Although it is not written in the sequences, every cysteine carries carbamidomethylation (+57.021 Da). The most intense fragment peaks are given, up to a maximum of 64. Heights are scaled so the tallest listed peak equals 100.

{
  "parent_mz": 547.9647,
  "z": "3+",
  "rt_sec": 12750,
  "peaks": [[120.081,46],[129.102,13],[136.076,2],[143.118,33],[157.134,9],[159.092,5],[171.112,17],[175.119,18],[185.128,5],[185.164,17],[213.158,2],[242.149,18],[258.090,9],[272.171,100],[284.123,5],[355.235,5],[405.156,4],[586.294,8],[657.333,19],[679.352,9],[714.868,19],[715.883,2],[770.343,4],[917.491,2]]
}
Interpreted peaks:
175.119  y1 +R
272.171  y2 +P
586.294  y5 +AQD
657.333  y6 +A
917.491  y8 +FL
171.112  b2 +GL
242.149  b3 +A
355.235  b4 +I
143.118  a2
157.134  LA-CO internal
185.128  LA internal
258.090  PC internal
405.156  PCF internal
120.081  imm(F)
Plausible peptides:
  GLAILPCFLAAQDPR, probability 0.99
Formula: C74H120N20O20S; Share of listed intensity explained: 79%; Bond coverage: 8 of 14; Species: Pseudomonas putida; Neutral mass: 1640.872 Da; Order taken from the database: G1-L2, L5-C7, F8-L9, A11-D13

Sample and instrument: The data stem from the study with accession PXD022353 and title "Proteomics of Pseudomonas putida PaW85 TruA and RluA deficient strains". This sample is of Pseudomonas putida KT2440 origin. Experimental condition: strain: PaW85 (KT2440 isogenic); material: whole cells; genotype: wild type; medium: M9 glucose + casamino acids; time: mid-log phase. Proteins were digested with trypsin. The instrument in this experiment was LTQ Orbitrap XL.